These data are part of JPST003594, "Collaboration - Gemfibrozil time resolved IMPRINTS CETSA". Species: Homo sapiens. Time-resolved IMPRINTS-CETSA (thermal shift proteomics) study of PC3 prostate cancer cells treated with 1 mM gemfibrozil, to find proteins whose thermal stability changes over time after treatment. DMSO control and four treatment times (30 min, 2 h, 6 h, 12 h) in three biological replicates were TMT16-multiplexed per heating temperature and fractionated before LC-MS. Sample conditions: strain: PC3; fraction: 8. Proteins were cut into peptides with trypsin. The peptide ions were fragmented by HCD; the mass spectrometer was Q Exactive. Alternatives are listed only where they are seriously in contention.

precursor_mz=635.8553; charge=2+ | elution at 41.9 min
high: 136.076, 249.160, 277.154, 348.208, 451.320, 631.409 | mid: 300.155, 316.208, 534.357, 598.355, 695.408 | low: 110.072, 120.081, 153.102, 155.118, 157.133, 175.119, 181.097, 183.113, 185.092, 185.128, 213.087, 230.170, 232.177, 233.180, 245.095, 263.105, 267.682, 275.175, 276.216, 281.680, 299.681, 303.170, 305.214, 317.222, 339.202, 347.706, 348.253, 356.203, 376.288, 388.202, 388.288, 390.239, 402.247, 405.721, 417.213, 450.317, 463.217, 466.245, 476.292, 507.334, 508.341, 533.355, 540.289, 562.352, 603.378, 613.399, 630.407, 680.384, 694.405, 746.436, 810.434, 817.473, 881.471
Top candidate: LYLADPM(ox)K(tmtpro), probability 99%
Elemental formula: C52[13C]7H96N10[15N]2O16S | Calculated mass: 1269.6964 Da | Matched intensity: 76% | Bond coverage: 6 of 7 | Source protein: Signal recognition particle 9 kDa protein (SRP9, P49458) | Location: 17-24 | Taxon: Homo sapiens | Measured neutral mass: 1269.696 Da | Residues whose order the peaks leave open: L1-Y2
Peak assignments: 136.08 is immonium Y, 157.13 is int(LA-CO), 185.09 is int(DP-CO), 185.13 is int(LA), 213.09 is int(DP), 245.10 is int(PM(ox)), 249.16 is a2, 277.15 is b2, 300.16 is int(LAD), 305.21 is cleaved tag, 390.24 is b3, 405.72 is y4++, 451.32 is y1, 463.22 is int(YLAD), 534.36 is y2-CH4SO, 598.36 is y2, 631.41 is y3-CH4SO, 695.41 is y3, 746.44 is y4-CH4SO, 810.43 is y4, 817.47 is y5-CH4SO, 881.47 is y5